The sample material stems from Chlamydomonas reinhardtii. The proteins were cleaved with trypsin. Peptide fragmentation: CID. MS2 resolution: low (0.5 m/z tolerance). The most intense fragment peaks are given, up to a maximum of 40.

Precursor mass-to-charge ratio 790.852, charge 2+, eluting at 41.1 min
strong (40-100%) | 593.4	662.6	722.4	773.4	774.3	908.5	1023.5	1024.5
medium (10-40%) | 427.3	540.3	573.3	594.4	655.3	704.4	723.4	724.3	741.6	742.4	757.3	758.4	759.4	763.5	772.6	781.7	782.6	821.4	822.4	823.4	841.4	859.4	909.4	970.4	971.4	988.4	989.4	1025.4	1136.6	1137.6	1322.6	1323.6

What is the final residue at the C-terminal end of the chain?
K (lysine).

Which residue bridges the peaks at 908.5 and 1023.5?
Gap of 115.0 observed, consistent with residue mass 115.0 for aspartate (D).

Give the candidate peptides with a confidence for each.
1. EEGEIDSVEPDFSK | 0.99

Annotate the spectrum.
427.3 b4-H2O, 540.3 b5-H2O, 593.4 y5, 594.4 y5 13C, 655.3 b6-H2O, 704.4 y6-H2O, 722.4 y6, 723.4 y6 13C, 742.4 b7-H2O, 781.7 p-H2O²⁺, 821.4 y7, 822.4 y7 13C, 841.4 b8-H2O, 859.4 b8, 908.5 y8, 909.4 y8 13C, 970.4 b9-H2O, 971.4 b9-H2O 13C, 988.4 b9, 989.4 b9 13C, 1023.5 y9, 1024.5 y9 13C, 1136.6 y10, 1137.6 y10 13C, 1322.6 y12, 1323.6 y12 13C

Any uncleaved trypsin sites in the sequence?
Zero.

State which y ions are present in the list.
y5, y6, y7, y8, y9, y10 and y12.